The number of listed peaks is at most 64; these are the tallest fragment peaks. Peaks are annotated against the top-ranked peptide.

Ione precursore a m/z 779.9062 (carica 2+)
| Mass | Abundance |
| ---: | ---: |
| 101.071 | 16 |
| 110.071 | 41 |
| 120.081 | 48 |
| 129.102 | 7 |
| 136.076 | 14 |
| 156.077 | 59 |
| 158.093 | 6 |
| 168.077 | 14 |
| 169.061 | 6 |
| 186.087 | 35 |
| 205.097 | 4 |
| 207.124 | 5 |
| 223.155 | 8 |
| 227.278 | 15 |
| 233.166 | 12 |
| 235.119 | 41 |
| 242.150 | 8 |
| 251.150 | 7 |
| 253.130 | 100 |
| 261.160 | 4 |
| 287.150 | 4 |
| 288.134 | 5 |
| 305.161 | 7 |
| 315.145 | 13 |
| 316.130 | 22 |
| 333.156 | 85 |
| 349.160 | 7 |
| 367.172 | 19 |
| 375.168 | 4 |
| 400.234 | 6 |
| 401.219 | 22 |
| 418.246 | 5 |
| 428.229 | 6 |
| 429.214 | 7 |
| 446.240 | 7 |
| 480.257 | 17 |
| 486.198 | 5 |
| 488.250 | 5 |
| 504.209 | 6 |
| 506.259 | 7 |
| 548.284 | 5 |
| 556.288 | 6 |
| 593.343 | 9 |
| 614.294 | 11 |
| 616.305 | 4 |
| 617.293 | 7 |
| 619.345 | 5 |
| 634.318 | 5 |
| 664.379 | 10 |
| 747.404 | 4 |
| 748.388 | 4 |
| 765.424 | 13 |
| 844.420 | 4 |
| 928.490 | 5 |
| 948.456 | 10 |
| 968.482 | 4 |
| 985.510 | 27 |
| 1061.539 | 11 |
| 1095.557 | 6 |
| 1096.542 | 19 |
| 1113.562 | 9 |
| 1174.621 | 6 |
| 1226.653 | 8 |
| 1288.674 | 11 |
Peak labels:
mz,ion
101.071,a1+
110.071,imm H
120.081,imm F
136.076,imm Y
156.077,y1+
158.093,a2+
168.077,b2-H2O+
169.061,b2-NH3+
186.087,b2+
205.097,int(GF)
233.166,int(FI-CO)
235.119,y2-H2O+
242.150,int(IQ)
253.130,y2+
261.160,int(FI)
305.161,a3+
315.145,b3-H2O+
316.130,b3-NH3+
333.156,b3+
349.160,y3-H2O+
367.172,y3+
418.246,a4+
428.229,b4-H2O+
429.214,b4-NH3+
446.240,b4+
480.257,y4+
548.284,y10-H2O++
556.288,b5-H2O+
593.343,y5+
614.294,b6-NH3+
664.379,y6+
765.424,y7+
928.490,y8+
948.456,b9-H2O+
968.482,y9-NH3+
985.510,y9+
1061.539,b10-H2O+
1095.557,y10-H2O+
1096.542,y10-NH3+
1113.562,y10+
1174.621,b11-H2O+
1226.653,y11+
1288.674,b12-H2O+
Sequence: QGFIQGYTALLNPH (99%)
Mods: none
Calculated mass: 1557.7940 Da
Mass error: +2.5 ppm
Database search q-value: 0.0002
Precursor neutral mass: 1557.798 Da
Specificity: one end was not made by the enzyme
Order not fixed by the main ion series: Q1-G2

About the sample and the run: Enzymatic digestion was performed using trypsin. Fragmentation was done with HCD.